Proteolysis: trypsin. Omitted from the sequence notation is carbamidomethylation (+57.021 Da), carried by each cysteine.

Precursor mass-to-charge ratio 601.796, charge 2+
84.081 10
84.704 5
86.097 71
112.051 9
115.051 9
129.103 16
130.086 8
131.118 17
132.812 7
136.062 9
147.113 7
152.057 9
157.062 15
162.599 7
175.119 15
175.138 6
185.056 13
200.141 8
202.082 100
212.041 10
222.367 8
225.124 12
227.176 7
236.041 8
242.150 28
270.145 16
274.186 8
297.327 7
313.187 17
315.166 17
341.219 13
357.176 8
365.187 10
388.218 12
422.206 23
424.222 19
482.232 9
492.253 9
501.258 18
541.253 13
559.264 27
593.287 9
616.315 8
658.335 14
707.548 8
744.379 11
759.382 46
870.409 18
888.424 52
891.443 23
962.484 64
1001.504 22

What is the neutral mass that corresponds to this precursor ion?
Evaluating 2 × (m/z − 1.00728) gives 1201.577 Da.

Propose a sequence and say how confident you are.
SNIETVHGSMK (confidence 99%)

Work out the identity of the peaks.
y(1) 147.113, y(3) 365.187, y(4) 422.206, y(5) 559.264, y(6) 658.335, y(7) 759.382, y(8) 888.424, y(9) 1001.504, y(9) 2+ 501.258, b(2) 202.082, b(3) 315.166, y(1)-H2O 129.103, y(1)-NH3 130.086, y(5)-H2O 541.253, y(8)-H2O 870.409, y(9)-H2O 2+ 492.253, b(2)-NH3 185.056, precursor-NH3 2+ 593.287, internal NIE 357.176, K-NH3 immonium 84.081, L/I immonium 86.097
Probable co-eluting peptide: LQAFQQQNAR (2+), giving y(1) 175.119, b(2) 242.150, b(3) 313.187, y(5) 616.315, y(6) 744.379, y(7) 891.443, y(8) 962.484